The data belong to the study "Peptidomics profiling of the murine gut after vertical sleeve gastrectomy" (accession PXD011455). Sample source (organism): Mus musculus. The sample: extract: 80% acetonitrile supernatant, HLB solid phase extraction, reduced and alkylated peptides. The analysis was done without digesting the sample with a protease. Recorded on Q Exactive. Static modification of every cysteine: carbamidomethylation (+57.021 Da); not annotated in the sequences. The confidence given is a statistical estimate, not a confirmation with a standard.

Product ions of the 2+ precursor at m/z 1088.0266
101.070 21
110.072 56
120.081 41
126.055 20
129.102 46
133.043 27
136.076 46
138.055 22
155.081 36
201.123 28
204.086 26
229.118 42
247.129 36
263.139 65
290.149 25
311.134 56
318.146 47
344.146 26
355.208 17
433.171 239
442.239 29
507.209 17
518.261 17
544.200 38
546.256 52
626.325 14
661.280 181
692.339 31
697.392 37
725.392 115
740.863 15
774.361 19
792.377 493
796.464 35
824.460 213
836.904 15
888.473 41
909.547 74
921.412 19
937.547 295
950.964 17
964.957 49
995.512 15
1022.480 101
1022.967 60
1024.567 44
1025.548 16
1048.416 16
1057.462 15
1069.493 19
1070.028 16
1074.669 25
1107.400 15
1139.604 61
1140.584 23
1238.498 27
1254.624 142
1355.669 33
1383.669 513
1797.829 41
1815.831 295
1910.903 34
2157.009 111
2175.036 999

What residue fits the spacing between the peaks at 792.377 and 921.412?
Delta = 129.035; match: glutamate (E) (residue mass 129.043).

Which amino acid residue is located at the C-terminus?
Residue: leucine or isoleucine (L/I).

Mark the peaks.
136.076 is imm Y, 155.081 is internal PG, 201.123 is internal IS, 229.118 is y2-H2O, 247.129 is y2, 318.146 is internal PGY, 344.146 is internal DLD, 355.208 is b3, 433.171 is internal PGYD, 442.239 is b4, 507.209 is internal YDLD, 546.256 is internal PGYDL, 626.325 is b6, 661.280 is internal PGYDLD, 692.339 is b13++, 697.392 is a7, 725.392 is b7, 740.863 is b14++, 774.361 is y7-H2O, 792.377 is y7, 796.464 is a8, 824.460 is b8, 909.547 is a9, 921.412 is y8, 937.547 is b9, 964.957 is b18++, 1022.480 is b19++, 1024.567 is b10, 1139.604 is b11, 1238.498 is y11, 1254.624 is b12, 1355.669 is a13, 1383.669 is b13, 1797.829 is b17-H2O, 1815.831 is b17, 1910.903 is b18-H2O, 2175.036 is precursor

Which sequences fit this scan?
PTRSPSVVISDDEPGYDLDL, 99%